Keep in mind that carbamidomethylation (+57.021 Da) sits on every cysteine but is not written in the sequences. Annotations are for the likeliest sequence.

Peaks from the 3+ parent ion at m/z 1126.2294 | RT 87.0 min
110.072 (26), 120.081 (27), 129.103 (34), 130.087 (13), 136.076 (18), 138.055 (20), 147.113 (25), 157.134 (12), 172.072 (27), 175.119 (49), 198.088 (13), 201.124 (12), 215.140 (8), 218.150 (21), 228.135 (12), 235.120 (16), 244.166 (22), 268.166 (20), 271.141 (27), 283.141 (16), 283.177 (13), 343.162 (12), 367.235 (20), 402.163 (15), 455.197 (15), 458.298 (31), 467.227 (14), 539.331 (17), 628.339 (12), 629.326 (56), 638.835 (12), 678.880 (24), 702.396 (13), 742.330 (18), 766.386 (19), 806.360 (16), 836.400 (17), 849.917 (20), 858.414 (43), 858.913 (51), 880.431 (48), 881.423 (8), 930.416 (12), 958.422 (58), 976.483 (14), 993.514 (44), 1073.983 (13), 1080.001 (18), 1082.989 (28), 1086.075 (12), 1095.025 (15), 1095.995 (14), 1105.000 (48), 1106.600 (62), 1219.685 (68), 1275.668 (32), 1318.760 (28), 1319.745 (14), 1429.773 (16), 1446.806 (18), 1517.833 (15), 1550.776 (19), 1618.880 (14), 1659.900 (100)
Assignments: 629.326 -> y7, 766.386 -> y8, 880.431 -> y9, 993.514 -> y10, 1106.600 -> y11, 1219.685 -> y12, 1318.760 -> y13, 1446.806 -> y14, 1517.833 -> y15, 1618.880 -> y16, 172.072 -> b2, 271.141 -> b3, 958.422 -> b10, 742.330 -> b15^2+, 806.360 -> b17^2+, 930.416 -> b19^2+, 976.483 -> y10-17, 1429.773 -> y14-17, 228.135 -> int(VAG), 283.141 -> int(PGQ), 343.162 -> int(VAGD), 455.197 -> int(PPME), 110.072 -> immonium H, 120.081 -> immonium F
Interpretation: GNVAGDSKNDPPMEAAGFTAQVIILNHPGQISAG [90%]
Modifications: none | Precursor error: +4.3 ppm | Share of listed intensity explained: 42% | Neutral mass: 3375.666 Da | Residues whose order the peaks leave open: G1-N2, A4-D10, P11-A15, A16-G17, P28-G34

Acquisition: Species of origin: Homo sapiens. Experimental condition: material: bladder tissue; method: LC-MS/MS, Q Exactive HF. The spectra were recorded with HCD fragmentation.